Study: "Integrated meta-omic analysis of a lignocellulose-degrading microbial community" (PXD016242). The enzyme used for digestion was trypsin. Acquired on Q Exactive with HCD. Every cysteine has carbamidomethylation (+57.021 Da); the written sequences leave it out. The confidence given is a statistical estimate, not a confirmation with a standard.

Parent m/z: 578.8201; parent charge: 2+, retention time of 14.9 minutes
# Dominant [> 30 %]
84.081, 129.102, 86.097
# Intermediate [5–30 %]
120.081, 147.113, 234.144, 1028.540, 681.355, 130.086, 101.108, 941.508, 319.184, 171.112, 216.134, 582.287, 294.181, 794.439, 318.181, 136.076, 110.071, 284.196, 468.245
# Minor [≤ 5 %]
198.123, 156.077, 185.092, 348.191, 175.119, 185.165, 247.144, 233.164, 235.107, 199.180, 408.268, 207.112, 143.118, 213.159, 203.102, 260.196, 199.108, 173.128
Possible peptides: {"KSFIVNSFSK": 0.99}
Chemical formula: C54H85N13O15
Calculated mass: 1155.6288 Da
Bonds covered: 8 of 9
Measured neutral mass: 1155.626 Da
Stretches of unproven order: S7-F8
Labelled peaks:
imm(K-NH3): 84.08
y1-H2O: 129.10
imm(L/I): 86.10
imm(F): 120.08
y1: 147.11
y2: 234.14
y9: 1028.54
y6: 681.36
y1-NH3: 130.09
a1: 101.11
y8: 941.51
b2: 216.13
y5: 582.29
y7: 794.44
y4: 468.25
b2-H2O: 198.12
internal-SFI: 348.19
b2-NH3: 199.11